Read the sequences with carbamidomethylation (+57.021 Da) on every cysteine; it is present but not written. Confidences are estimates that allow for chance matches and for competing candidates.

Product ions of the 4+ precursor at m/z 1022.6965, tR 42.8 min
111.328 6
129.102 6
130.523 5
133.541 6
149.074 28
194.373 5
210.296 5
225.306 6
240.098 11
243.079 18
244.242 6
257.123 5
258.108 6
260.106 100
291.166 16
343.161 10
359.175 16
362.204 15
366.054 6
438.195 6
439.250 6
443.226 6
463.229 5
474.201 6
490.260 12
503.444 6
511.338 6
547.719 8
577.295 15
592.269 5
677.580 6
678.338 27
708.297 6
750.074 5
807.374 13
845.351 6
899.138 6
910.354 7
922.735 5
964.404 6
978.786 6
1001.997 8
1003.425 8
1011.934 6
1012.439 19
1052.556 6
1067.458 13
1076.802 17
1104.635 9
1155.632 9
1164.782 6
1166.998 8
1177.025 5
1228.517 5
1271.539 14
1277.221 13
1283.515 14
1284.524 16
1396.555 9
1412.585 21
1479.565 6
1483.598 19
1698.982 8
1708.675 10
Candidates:
#1 MQVDQEEPHVEEQQQQTPAEN(+0.98)KAESEEMETSQAGSK, 65%
#2 MQVDQEEPHVEEQQQQ(+0.98)TPAENKAESEEMETSQAGSK, 5%
#3 MQVDQEEPHVEEQ(+0.98)QQQTPAENKAESEEMETSQAGSK, 5%
Localization is not certain.
Precursor neutral mass: 4086.757 Da
Ion assignments (first sequence): {"y1-H2O": 129.102, "int QE-H2O": 240.098, "b2-NH3": 243.079, "int QQ": 257.123, "int QE": 258.108, "b2": 260.106, "y3": 291.166, "int QVD": 343.161, "b3": 359.175, "y4": 362.204, "int EPHV": 463.229, "b4": 474.201, "y5": 490.260, "y6": 577.295, "int PHVEE": 592.269, "y7": 678.338, "y8": 807.374, "b14-H2O^2": 845.351, "y25^3": 922.735, "y19-H2O^2": 1003.425, "y19^2": 1012.439, "y10": 1067.458, "y29^3": 1076.802, "y13": 1412.585, "y14": 1483.598}

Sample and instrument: The sample material stems from Homo sapiens. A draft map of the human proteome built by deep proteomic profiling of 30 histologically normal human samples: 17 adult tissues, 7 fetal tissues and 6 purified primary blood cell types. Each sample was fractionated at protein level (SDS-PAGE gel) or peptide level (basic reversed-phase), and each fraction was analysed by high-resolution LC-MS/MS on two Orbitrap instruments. Conditions of this sample: clinical group: histologically normal; time: adult; material: testis; extract: basic reversed-phase peptide fractionation; method: basic reversed-phase fractionation, LTQ Orbitrap Elite; fraction: 09. The proteins underwent trypsin digestion. Fragmentation type: HCD.